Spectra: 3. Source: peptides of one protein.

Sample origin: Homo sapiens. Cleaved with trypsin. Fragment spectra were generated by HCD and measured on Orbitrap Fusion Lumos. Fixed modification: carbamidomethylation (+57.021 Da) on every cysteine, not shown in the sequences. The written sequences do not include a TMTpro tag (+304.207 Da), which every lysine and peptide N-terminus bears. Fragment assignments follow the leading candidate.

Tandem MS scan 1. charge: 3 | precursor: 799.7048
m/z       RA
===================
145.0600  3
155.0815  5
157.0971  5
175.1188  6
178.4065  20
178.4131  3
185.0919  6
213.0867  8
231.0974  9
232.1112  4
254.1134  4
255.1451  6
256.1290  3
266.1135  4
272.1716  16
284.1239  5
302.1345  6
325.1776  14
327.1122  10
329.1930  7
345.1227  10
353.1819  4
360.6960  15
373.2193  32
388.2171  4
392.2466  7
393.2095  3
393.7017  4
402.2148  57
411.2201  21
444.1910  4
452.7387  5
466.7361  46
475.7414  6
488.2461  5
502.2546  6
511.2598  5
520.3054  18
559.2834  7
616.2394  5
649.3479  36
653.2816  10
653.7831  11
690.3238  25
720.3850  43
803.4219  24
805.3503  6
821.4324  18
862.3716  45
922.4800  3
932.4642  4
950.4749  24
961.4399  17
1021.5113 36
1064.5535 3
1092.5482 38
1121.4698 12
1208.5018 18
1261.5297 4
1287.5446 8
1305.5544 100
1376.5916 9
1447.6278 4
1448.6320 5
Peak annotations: y1 = 175.1188, y2 = 272.1716, y3 = 373.2193, y4 = 488.2461, y5 = 559.2834, y6 = 690.3238, y7 = 805.3503, y8 = 862.3716, y9 = 961.4399, y10 = 1121.4698, y11 = 1208.5018, y12 = 1305.5544, y12++ = 653.2816, y13 = 1376.5916, y14 = 1447.6278, b1 = 392.2466, b2 = 520.3054, b3 = 649.3479, b4 = 720.3850, b5 = 821.4324, b6 = 950.4749, b7 = 1021.5113, b8 = 1092.5482, y2-NH3 = 255.1451, y12-H2O = 1287.5446, b5-H2O = 803.4219, b6-H2O = 932.4642, a6 = 922.4800, a8 = 1064.5535, internal-VG = 157.0971, internal-PS = 185.0919, internal-TE-H2O = 213.0867, internal-TE = 231.0974, internal-APS = 256.1290, internal-EAT-H2O = 284.1239, internal-EAT = 302.1345, internal-PSC-H2O = 327.1122, internal-PSC = 345.1227, internal-PSCV = 444.1910, internal-PSCVGD = 616.2394, y12++ M+1 = 653.7831, y14 M+1 = 1448.6320
Interpretation: SQEATEAAPSCVGDMADTPR
Assignment confidence: 0.99
Lower-ranked matches: none

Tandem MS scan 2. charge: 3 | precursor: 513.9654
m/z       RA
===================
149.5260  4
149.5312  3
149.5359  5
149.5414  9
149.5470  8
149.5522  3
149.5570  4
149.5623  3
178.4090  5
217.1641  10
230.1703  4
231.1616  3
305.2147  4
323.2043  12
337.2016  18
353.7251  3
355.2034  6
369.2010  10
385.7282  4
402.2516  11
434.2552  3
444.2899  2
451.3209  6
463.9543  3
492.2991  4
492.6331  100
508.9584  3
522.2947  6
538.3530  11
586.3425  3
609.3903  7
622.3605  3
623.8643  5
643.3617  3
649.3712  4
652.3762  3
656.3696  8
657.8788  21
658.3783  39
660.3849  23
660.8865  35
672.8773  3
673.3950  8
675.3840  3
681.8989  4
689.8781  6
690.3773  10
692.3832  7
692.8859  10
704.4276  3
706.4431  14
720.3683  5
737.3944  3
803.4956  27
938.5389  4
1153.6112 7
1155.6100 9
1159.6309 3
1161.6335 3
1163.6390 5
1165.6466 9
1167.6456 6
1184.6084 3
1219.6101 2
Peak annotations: y1 = 451.3209, y2 = 538.3530, y3 = 609.3903, y4 = 706.4431, y4++ = 353.7251, y5 = 803.4956, y5++ = 402.2516, b1++ = 231.1616, b3 = 737.3944, b3++ = 369.2010, b3-CH4SO = 673.3950, b3-NH3 = 720.3683, b6-CH4SO = 938.5389, p-CH4SO+++ = 492.6331, whole tag = 305.2147
Interpretation: RM[+15.9949]EPPASK
Assignment confidence: 0.99
Lower-ranked matches: none

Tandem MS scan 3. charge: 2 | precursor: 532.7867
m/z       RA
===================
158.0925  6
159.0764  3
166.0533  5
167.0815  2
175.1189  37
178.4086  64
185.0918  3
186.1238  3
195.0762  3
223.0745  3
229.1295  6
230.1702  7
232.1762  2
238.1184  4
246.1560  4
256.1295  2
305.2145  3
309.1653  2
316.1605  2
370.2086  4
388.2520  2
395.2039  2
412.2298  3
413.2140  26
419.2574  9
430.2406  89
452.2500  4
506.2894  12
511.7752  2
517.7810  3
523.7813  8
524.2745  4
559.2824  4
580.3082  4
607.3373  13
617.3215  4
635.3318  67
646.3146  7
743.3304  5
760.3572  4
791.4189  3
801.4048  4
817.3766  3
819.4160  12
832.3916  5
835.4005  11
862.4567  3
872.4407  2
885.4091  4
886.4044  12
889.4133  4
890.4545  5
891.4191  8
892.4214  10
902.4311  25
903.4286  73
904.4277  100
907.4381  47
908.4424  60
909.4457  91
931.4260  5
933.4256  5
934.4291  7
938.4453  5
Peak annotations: y1 = 175.1189, y2 = 246.1560, y4 = 430.2406, y5 = 559.2824, y6 = 646.3146, b1 = 419.2574, b2 = 506.2894, b3 = 635.3318, b5 = 819.4160, b6 = 890.4545, y1-NH3 = 158.0925, y2-NH3 = 229.1295, y3-NH3 = 316.1605, y4-H2O = 412.2298, y4-NH3 = 413.2140, b3-H2O = 617.3215, b5-H2O = 801.4048, b6-H2O = 872.4407, a3 = 607.3373, a5 = 791.4189, a6 = 862.4567, p-H2O++ = 523.7813, p-NH3++ = 524.2745, internal-PSA-H2O = 238.1184, internal-PSA = 256.1295, whole tag = 305.2145
Interpretation: NSEPSAR
Assignment confidence: 0.99
Lower-ranked matches: none

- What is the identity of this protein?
  Septin-9 (SEPTIN9, Q9UHD8).

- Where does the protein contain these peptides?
  NSEPSAR (70-76), RMEPPASK (164-171), SQEATEAAPSCVGDMADTPR (238-257).

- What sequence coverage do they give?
  Covered residues: 35/586 (6%).